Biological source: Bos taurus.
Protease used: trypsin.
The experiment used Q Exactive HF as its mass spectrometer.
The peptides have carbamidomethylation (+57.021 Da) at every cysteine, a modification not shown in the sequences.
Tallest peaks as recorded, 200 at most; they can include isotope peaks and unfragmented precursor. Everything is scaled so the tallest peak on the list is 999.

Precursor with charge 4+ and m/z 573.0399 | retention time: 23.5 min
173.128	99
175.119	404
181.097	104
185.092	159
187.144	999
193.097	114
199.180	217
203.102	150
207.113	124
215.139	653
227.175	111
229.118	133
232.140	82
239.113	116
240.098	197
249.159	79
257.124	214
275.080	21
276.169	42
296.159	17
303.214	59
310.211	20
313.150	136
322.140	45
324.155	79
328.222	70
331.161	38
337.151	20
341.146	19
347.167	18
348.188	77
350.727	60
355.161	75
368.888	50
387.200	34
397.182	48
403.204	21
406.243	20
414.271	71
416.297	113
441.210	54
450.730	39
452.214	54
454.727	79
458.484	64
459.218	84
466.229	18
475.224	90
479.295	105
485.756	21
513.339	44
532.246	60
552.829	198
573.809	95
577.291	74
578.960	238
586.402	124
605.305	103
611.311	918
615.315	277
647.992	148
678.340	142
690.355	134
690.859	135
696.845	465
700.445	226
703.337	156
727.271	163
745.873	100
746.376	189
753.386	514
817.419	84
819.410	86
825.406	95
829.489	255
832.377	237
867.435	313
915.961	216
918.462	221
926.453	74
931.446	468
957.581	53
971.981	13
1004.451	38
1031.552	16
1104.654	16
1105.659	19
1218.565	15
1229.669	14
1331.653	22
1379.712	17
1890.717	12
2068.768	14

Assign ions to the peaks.
175.119 is y1, 185.092 is b2-H2O, 203.102 is b2, 303.214 is y2, 313.150 is b3-H2O, 324.155 is int(PPE), 331.161 is b3, 337.151 is int(PEQ-H2O), 350.727 is y6++, 355.161 is int(PEQ), 368.888 is y9+++, 406.243 is y7-H2O++, 416.297 is y3, 441.210 is b4-H2O, 452.214 is int(QPPE), 459.218 is b4, 479.295 is y8++, 552.829 is y9++, 586.402 is y5, 690.355 is y11++, 690.859 is y11++ isotope, 700.445 is y6, 727.271 is int(PPEQCD), 745.873 is y12-NH3++, 829.489 is y7, 867.435 is y14++, 915.961 is y15++, 957.581 is y8, 1104.654 is y9, 1105.659 is y9 isotope, 1379.712 is y11

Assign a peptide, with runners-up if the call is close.
1. TTQQPPEQCDFKENGLLKR [high]

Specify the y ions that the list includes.
y1, y2, y3, y5, y6, y7, y8, y9, y11, y14 and y15.

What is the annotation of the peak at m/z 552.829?
m/z 552.829 is assigned as y9++, that is, the last 9 residues (FKENGLLKR), charge 2+.

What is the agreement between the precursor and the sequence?
Using the theoretical m/z of 573.0378, one obtains an error of +3.7 ppm.